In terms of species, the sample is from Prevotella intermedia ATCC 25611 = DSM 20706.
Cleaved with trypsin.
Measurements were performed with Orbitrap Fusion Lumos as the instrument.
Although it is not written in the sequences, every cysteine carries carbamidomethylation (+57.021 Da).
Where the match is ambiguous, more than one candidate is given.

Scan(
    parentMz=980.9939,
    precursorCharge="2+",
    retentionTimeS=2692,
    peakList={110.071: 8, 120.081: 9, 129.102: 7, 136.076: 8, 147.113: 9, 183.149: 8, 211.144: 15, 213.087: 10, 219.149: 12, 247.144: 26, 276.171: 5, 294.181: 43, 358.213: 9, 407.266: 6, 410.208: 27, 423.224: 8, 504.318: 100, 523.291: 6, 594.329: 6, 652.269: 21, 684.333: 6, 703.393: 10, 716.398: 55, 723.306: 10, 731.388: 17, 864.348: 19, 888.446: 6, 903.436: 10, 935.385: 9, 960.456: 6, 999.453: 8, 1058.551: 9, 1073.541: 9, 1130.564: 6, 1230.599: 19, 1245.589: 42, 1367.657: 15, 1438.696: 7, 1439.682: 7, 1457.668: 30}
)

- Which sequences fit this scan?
  1. VFYLAHGDGLGDPDPLFK (firm, 99%)

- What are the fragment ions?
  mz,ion
147.113,y1 +K
294.181,y2 +F
407.266,y3 +L
504.318,y4 +P
716.398,y6 +PD
888.446,y8 +GD
1058.551,y10 +GL
1230.599,y12 +GD
1367.657,y13 +H
684.333,y13++
1438.696,y14 +A
247.144,b2 +VF
410.208,b3 +Y
523.291,b4 +L
594.329,b5 +A
731.388,b6 +H
903.436,b8 +GD
960.456,b9 +G
1073.541,b10 +L
1130.564,b11 +G
1245.589,b12 +D
1457.668,b14 +PD
129.102,y1-H2O
276.171,y2-H2O
219.149,a2
703.393,a6
183.149,PL-CO internal
211.144,PL internal
213.087,DP internal
358.213,PLF internal
423.224,PDPL internal
110.071,imm H
120.081,imm F
136.076,imm Y

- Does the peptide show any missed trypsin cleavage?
  No missed cleavages.

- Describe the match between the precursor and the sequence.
  Taking 980.9938 as the calculated m/z, the error equals +0.1 ppm.